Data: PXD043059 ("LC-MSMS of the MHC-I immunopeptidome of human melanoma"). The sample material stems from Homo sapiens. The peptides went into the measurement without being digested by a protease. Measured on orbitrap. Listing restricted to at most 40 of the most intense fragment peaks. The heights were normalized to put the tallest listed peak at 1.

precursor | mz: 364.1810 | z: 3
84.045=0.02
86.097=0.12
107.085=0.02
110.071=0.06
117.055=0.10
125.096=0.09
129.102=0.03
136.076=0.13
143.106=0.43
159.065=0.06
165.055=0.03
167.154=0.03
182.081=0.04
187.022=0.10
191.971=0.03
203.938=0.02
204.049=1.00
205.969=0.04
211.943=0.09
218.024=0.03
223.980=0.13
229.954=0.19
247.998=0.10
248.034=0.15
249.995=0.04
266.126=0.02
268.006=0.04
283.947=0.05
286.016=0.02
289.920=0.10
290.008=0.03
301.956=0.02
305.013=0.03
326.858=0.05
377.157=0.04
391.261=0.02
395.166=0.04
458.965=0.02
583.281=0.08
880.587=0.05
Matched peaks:
  84.045 immonium E-H2O
  86.097 immonium L/I
  110.071 immonium H
  136.076 immonium Y
  182.081 y1+
  266.126 b2+
  377.157 b3-H2O+
  395.166 b3+
  583.281 y5+
Candidates, best first: {"HQEIARSSY": 0.90}
Mass error: +0.8 ppm
Share of listed intensity explained: 15%
From protein: Protein arginine N-methyltransferase 7 (PRMT7, Q9NVM4)
Protein positions: 27-35
Species: Homo sapiens
Order taken from the database: H1-Q2, A5-S8